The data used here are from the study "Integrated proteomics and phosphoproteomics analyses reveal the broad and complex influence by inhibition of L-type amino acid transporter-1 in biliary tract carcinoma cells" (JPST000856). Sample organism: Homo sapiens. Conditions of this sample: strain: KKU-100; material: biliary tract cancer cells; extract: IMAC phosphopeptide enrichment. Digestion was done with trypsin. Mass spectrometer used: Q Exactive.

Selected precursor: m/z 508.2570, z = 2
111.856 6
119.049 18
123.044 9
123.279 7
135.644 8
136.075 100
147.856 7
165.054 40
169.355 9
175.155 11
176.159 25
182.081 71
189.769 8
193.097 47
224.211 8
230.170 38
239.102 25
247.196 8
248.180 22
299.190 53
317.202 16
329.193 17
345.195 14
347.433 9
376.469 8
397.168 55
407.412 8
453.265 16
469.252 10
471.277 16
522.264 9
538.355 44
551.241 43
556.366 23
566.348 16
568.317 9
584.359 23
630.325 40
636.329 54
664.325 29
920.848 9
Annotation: 182.081 (y1 +Y), 239.102 (y2 +G), 397.168 (b1 +(tmt)-S(ph)), 551.241 (b3 +PG), 664.325 (b4 +I), 453.265 (b3-H3PO4), 566.348 (b4-H3PO4), 636.329 (a4), 136.075 (immonium Y), 230.170 (cleaved tag)
ID: (tmt)-S(ph)PGILGY, probability 0.99
Elemental formula: C41[13C]4H72N8[15N]O15P
Precursor mass error: +0.4 ppm
Matched intensity: 45%
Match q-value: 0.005
Protein's organism: Homo sapiens
Residues whose order the peaks leave open: P2-G3